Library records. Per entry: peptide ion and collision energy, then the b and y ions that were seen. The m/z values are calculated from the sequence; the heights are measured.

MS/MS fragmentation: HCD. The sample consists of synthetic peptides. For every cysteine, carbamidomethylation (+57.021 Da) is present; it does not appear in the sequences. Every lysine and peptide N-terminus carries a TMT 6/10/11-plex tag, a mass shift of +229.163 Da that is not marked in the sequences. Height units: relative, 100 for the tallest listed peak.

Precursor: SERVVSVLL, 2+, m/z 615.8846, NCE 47
132.102 (32) "y1"
245.186 (48) "y2"
317.202 (43) "b1"
351.211 (34) "b4^2+"
400.745 (39) "b5^2+"
444.261 (100) "b6^2+"
446.245 (77) "b2"
493.795 (32) "b7^2+"
550.337 (14) "b8^2+"
602.346 (27) "b3"
701.414 (11) "b4"
785.524 (9) "y7"
800.483 (18) "b5"
887.515 (36) "b6"
914.567 (11) "y8"
986.583 (7) "b7"

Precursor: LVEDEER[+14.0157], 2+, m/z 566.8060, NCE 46
189.135 (100) "y1"
318.177 (46) "y2"
343.254 (41) "b1"
442.323 (20) "b2"
447.220 (36) "y3"
562.247 (11) "y4"
571.365 (16) "b3"
686.392 (47) "b4"
691.289 (6) "y5"
790.358 (9) "y6"
815.435 (8) "b5"
944.477 (3) "b6"

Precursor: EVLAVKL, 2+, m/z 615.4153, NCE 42
132.102 (4) "y1"
359.213 (100) "b1"
458.281 (75) "b2"
489.360 (50) "y2"
549.868 (10) "b6^2+"
571.365 (71) "b3"
588.428 (28) "y3"
642.402 (87) "b4"
659.465 (40) "y4"
741.471 (39) "b5"
772.549 (24) "y5"
871.618 (18) "y6"

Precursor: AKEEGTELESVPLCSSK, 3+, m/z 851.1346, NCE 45
301.207 (8) "b1"
329.736 (4) "b2^2+"
376.276 (24) "y1"
394.258 (10) "b3^2+"
458.779 (18) "b4^2+"
460.757 (2) "y6^2+"
463.308 (24) "y2"
487.290 (14) "b5^2+"
537.813 (29) "b6^2+"
550.340 (35) "y3"
602.335 (100) "b7^2+"
658.877 (23) "b8^2+"
710.370 (42) "y4"
723.398 (23) "b9^2+"
766.914 (5) "b10^2+"
787.508 (8) "b3"
816.448 (3) "b11^2+"
823.455 (17) "y5"
916.550 (9) "b4"
920.507 (43) "y6"
921.517 (12) "b13^2+"
973.572 (6) "b5"
1001.532 (1) "b14^2+"
1074.620 (6) "b6"
1203.662 (16) "b7"
1316.746 (4) "b8"
1445.789 (4) "b9"
1532.821 (2) "b10"

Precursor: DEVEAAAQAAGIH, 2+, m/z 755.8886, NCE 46
156.077 (100) "y1"
269.161 (4) "y2"
326.182 (3) "y3"
345.197 (16) "b1"
397.219 (2) "y4"
474.240 (24) "b2"
573.308 (13) "b3"
702.351 (27) "b4"
773.388 (24) "b5"
844.425 (17) "b6"
915.462 (7) "b7"
1043.521 (2) "b8"

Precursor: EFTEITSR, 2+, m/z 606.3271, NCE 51
175.119 (82) "y1"
262.151 (20) "y2"
359.213 (100) "b1"
363.199 (11) "y3"
427.224 (2) "y7^2+"
476.283 (19) "y4"
506.281 (67) "b2"
605.325 (5) "y5"
607.329 (55) "b3"
706.373 (4) "y6"
736.371 (40) "b4"
849.456 (1) "b5"
853.441 (3) "y7"

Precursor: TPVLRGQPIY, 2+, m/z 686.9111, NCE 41
182.081 (8) "y1"
295.165 (13) "y2"
331.218 (100) "b1"
392.218 (22) "y3"
398.766 (13) "b5^2+"
427.276 (9) "b6^2+"
428.271 (2) "b2"
491.306 (15) "b7^2+"
527.339 (66) "b3"
539.832 (18) "b8^2+"
596.374 (10) "b9^2+"
640.423 (33) "b4"
733.399 (6) "y6"
846.483 (6) "y7"
853.546 (12) "b6"
945.552 (4) "y8"
981.604 (4) "b7"
1042.604 (57) "y9"

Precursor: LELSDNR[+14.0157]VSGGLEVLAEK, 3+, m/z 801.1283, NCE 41
343.254 (69) "b1"
376.276 (100) "y1"
472.297 (86) "b2"
505.318 (52) "y2"
536.303 (8) "b7^2+"
576.355 (91) "y3"
585.381 (31) "b3"
672.413 (17) "b4"
686.375 (6) "b11^2+"
689.440 (57) "y4"
742.917 (10) "b12^2+"
787.440 (93) "b5"
807.438 (47) "b13^2+"
856.973 (25) "b14^2+"
865.486 (4) "y14^2+"
901.483 (20) "b6"
913.515 (13) "b15^2+"
917.551 (7) "y6"
949.033 (8) "b16^2+"
1013.555 (7) "b17^2+"
1030.065 (5) "y17^2+"
1144.677 (10) "y9"
1231.710 (13) "y10"